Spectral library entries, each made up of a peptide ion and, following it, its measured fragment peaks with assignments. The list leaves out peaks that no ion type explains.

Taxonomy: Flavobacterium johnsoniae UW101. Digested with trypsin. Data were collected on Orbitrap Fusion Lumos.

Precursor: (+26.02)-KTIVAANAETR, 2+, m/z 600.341
127.123	46	a1
155.118	72	b1
175.119	19	y1
239.140	11	b2-NH3
256.166	11	b2
259.140	9	y2-NH3
276.167	52	y2
351.239	9	b3-H2O
369.250	18	b3
539.358	9	b5
591.336	10	precursor-H2O++
591.831	69	precursor-NH3++
661.327	45	y6
732.363	96	y7
831.432	80	y8
944.515	84	y9
945.517	100	y9 iso1
1027.552	11	y10-H2O
1045.564	67	y10
Estimated confidence: 90%

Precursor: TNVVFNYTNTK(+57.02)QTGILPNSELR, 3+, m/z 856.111
175.118	7	y1
199.070	6	b2-NH3
216.097	100	b2
262.118	8	internal-FN
287.171	5	a3
288.202	10	y2
297.155	5	b3-H2O
315.166	47	b3
379.162	4	internal-NYT
386.239	4	a4
414.235	6	b4
618.317	4	y5
698.349	4	y6-NH3
715.372	72	y6
828.456	33	y7
941.542	4	y8
942.544	5	y8 iso1
998.562	31	y9
1003.515	4	y17++
1077.049	4	y18++
1099.608	31	y10
1209.663	3	y11-H2O
1210.651	9	y11-NH3
1227.667	30	y11
1412.789	12	y12
1513.833	4	y13
1514.836	5	y13 iso1
1627.870	5	y14
1628.884	6	y14 iso1
Estimated confidence: 90%

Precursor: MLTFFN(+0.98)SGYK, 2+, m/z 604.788
120.080	12	imm F
129.102	8	y1-H2O
136.075	6	imm Y
147.112	6	y1
217.137	100	a2
221.128	12	internal-TF-CO
245.132	17	b2
249.124	6	internal-TF
310.176	5	y2
328.169	8	b3-H2O
346.179	7	b3
367.197	5	y3
454.230	44	y4
569.257	33	y5
698.315	5	y6-H2O
716.326	36	y6
863.393	22	y7
946.432	5	y8-H2O
964.443	43	y8
1077.521	6	y9
Estimated confidence: 99%